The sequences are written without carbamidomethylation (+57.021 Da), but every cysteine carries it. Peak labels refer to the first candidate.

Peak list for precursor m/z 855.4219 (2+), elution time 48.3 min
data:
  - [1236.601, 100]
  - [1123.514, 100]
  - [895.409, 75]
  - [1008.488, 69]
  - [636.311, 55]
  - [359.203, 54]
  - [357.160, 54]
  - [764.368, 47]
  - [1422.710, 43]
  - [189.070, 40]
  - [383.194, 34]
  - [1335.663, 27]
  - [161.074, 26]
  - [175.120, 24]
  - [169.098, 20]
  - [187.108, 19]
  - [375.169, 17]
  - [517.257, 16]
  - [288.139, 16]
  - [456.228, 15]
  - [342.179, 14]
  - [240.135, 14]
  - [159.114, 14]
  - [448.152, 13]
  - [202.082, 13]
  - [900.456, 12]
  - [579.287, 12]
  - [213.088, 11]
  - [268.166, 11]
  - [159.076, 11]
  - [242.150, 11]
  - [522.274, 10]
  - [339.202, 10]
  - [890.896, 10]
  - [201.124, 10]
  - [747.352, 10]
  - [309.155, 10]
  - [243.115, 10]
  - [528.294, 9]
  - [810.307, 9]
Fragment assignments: 175.120: y1, 359.203: y3, 522.274: y4, 579.287: y5, 636.311: y6, 764.368: y7, 895.409: y8, 1008.488: y9, 1123.514: y10, 1236.601: y11, 1335.663: y12, 1422.710: y13, 189.070: b2, 288.139: b3, 375.169: b4, 342.179: y3-NH3, 747.352: y7-NH3, 357.160: b4-H2O, 456.228: b5-H2O, 161.074: a2, 159.114: int VS-CO, 169.098: int VS-H2O, 187.108: int VS
Sequence: GMVSVLDLMQGGYPSR
Estimated confidence: 99%
Formula: C73H120N20O23S2
Monoisotopic mass: 1708.8277 Da
Error: +0.9 ppm
Matched intensity: 80%
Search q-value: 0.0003
Organism: Homo sapiens
Observed mass: 1708.829 Da

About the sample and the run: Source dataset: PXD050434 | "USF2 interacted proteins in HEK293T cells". Species: Homo sapiens. The sample: strain: HEK293T; material: cells; genotype: overexpression of GFP-USF2; treatment: GFP-Trap pull-down (bait GFP-USF2); extract: GFP-Trap eluate. The digest was prepared with trypsin. Acquisition: HCD on Orbitrap Exploris 240.